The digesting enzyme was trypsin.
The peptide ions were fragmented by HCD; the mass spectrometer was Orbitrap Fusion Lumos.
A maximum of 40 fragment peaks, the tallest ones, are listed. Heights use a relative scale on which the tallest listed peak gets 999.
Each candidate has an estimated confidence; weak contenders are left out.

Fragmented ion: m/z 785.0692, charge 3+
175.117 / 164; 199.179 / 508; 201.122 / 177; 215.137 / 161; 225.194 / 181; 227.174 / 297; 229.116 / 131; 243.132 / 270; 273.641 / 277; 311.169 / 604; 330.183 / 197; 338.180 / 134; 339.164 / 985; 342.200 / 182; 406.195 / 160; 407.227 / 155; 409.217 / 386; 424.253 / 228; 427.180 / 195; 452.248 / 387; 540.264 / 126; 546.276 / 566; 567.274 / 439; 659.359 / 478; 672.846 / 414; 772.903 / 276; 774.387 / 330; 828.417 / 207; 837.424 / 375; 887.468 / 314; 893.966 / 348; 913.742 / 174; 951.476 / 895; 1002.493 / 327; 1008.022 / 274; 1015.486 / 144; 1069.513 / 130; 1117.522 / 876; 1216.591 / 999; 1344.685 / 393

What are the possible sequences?
(pyro)-QNLLDIESLKVDDLDIHAYR - very strong, 99%

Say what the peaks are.
175.117 y_1, 338.180 y_2, 409.217 y_3, 546.276 y_4, 273.641 y_4^2, 659.359 y_5, 330.183 y_5^2, 774.387 y_6, 887.468 y_7, 1002.493 y_8, 1117.522 y_9, 1216.591 y_10, 1344.685 y_11, 672.846 y_11^2, 772.903 y_13^2, 837.424 y_14^2, 893.966 y_15^2, 951.476 y_16^2, 1008.022 y_17^2, 339.164 b_3, 452.248 b_4, 567.274 b_5, 828.417 y_14-H2O^2, 311.169 a_3, 424.253 a_4, 199.179 internal LL-CO, 201.122 internal SL, 215.137 internal IE-CO, 227.174 internal LL, 229.116 internal LD, 243.132 internal IE, 342.200 internal LLD

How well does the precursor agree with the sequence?
The error is -4.4 ppm, given a calculated m/z of 785.0727.

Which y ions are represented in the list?
y1, y2, y3, y4, y5, y6, y7, y8, y9, y10, y11, y13, y14, y15, y16 and y17.

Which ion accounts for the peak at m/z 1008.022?
m/z: 1008.022 | Ion: y_17^2 | Description: the last 17 residues (LDIESLKVDDLDIHAYR), charge 2+

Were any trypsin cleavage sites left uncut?
The missed-cleavage count is 1, with no cut after K10.